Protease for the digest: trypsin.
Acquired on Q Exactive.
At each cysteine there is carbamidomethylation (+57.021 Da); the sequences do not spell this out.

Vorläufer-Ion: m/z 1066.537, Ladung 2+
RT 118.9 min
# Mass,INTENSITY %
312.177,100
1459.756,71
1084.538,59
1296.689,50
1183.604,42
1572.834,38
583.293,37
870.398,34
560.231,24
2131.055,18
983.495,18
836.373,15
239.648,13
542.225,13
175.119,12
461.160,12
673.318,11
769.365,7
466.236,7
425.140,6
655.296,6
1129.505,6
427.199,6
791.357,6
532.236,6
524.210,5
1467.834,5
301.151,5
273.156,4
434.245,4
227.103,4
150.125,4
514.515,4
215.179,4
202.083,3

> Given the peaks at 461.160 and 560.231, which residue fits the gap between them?
They sit 99.071 apart, and that matches valine (V) (residue mass 99.068).

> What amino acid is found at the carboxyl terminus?
Arginine, symbol R.

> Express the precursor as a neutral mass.
Multiplying (m/z − 1.00728) by 2 gives a neutral mass of 2131.059 Da.

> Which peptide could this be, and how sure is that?
  DGSSGGVIYLVTITADGVDHR (high)

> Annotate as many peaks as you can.
175.119 y1; 202.083 int. SGG; 301.151 int. SGGV; 312.177 y2; 427.199 y3; 461.160 b6; 532.236 a7; 542.225 b7-18; 560.231 b7; 583.293 y5; 655.296 b8-18; 673.318 b8; 769.365 y7; 836.373 b9; 870.398 y8; 983.495 y9; 1084.538 y10; 1183.604 y11; 1296.689 y12; 1459.756 y13; 1572.834 y14

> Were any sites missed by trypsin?
None.